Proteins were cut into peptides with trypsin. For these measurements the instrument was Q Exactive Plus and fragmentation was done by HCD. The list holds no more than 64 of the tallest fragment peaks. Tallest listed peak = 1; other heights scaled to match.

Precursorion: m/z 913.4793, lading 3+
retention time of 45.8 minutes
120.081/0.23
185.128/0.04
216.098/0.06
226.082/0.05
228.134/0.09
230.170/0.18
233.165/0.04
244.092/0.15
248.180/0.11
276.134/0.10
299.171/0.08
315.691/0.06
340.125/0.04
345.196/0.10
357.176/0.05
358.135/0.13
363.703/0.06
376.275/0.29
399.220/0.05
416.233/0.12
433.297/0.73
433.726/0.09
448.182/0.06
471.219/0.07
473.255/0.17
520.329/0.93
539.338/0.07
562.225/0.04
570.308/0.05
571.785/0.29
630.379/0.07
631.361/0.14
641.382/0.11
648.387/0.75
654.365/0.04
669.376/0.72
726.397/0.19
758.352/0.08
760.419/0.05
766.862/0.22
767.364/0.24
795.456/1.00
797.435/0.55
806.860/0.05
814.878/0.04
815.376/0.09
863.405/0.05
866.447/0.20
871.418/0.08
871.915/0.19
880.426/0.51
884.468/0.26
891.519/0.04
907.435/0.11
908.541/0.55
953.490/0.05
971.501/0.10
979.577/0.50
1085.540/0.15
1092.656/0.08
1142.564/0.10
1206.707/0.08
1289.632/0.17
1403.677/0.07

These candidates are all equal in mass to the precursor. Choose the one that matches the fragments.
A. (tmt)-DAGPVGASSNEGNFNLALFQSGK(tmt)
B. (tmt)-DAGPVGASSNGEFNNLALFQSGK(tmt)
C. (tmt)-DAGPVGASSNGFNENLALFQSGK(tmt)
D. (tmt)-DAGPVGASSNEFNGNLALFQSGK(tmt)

Select C ((tmt)-DAGPVGASSNGFNENLALFQSGK(tmt)). The matched b and y ions number 19 for A, 20 for B, 22 for C and 19 for D.

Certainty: very high
Labelled peaks: 120.081 immonium F; 185.128 int(LA); 216.098 int(QS); 226.082 int(NE-H2O); 228.134 int(NL); 230.170 tag ion; 244.092 int(NE); 276.134 int(FQ); 299.171 int(NLA); 315.691 y_4-H2O^2+; 340.125 int(NEN-H2O); 345.196 b_1; 357.176 int(ENL); 358.135 int(NEN); 376.275 y_1; 416.233 b_2; 433.297 y_2; 448.182 int(GFNE); 471.219 int(NENL); 473.255 b_3; 520.329 y_3; 570.308 b_4; 630.379 y_4-H2O; 631.361 y_4-NH3; 641.382 a_5; 648.387 y_4; 669.376 b_5; 726.397 b_6; 795.456 y_5; 797.435 b_7; 884.468 b_8; 891.519 y_6-NH3; 908.541 y_6; 953.490 b_9-H2O; 971.501 b_9; 979.577 y_7; 1085.540 b_10; 1092.656 y_8; 1142.564 b_11; 1206.707 y_9; 1289.632 b_12; 1403.677 b_13